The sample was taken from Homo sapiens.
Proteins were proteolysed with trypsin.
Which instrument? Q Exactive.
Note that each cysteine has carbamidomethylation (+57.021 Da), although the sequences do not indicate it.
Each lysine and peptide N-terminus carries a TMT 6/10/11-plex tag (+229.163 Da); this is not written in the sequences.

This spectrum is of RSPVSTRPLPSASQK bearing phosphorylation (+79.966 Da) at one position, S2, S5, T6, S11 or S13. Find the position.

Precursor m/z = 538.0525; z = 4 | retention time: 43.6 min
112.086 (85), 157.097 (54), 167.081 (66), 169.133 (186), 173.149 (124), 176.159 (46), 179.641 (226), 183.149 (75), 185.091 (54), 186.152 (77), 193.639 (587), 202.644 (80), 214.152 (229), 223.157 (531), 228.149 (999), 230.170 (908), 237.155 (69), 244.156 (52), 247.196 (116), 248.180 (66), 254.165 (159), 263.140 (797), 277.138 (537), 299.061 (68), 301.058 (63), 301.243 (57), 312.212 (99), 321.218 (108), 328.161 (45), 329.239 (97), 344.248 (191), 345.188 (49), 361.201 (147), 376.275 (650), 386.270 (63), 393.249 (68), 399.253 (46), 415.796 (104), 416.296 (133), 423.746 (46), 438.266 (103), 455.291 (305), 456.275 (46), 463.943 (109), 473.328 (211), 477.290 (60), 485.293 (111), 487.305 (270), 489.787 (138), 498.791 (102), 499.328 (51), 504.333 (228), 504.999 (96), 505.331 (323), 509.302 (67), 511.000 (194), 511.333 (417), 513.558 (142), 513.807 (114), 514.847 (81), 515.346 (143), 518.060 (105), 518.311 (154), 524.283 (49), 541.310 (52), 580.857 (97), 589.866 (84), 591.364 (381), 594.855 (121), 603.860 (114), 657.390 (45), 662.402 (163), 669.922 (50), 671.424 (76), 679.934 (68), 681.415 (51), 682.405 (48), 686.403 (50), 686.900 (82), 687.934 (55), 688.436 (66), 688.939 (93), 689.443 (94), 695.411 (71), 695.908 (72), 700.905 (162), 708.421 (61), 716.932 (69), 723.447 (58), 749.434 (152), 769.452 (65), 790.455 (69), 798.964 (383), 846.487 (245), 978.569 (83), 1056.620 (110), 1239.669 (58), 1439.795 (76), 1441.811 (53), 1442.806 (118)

S2 bears the modification, and the peptide is RS[Phospho]PVSTRPLPSASQK. S2 accounts for b2++ at 277.138, y11++ at 700.905 and y13++ at 798.964, which S5 cannot do. Judged by b2++ at 277.138, y11++ at 700.905 and y13++ at 798.964, the fit is to S2 and not to T6. b2++ at 277.138, y13++ at 798.964 and y6 at 846.487 can be matched with the modification on S2, but not with it on S11.

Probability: 0.99
Peak identities: {"228.15": "b2-H3PO4++", "230.17": "tag ion", "376.28": "y1", "193.64": "b1++", "277.14": "b2++", "798.96": "y13++", "591.36": "y3", "455.29": "b2-H3PO4", "487.31": "y2-NH3", "846.49": "y6", "504.33": "y2", "662.40": "y4", "700.91": "y11++", "749.43": "y5", "513.56": "precursor-H3PO4++++", "513.81": "precursor-H3PO4++++ isotope", "1056.62": "y8", "112.09": "Imm-R-NH3", "695.91": "b11-H3PO4++ isotope", "695.41": "b11-H3PO4++", "790.46": "y13-NH3++", "386.27": "b1", "541.31": "int(PVSTR)", "244.16": "y2-NH3++", "345.19": "int(STR)", "423.75": "y6++", "657.39": "y10++"}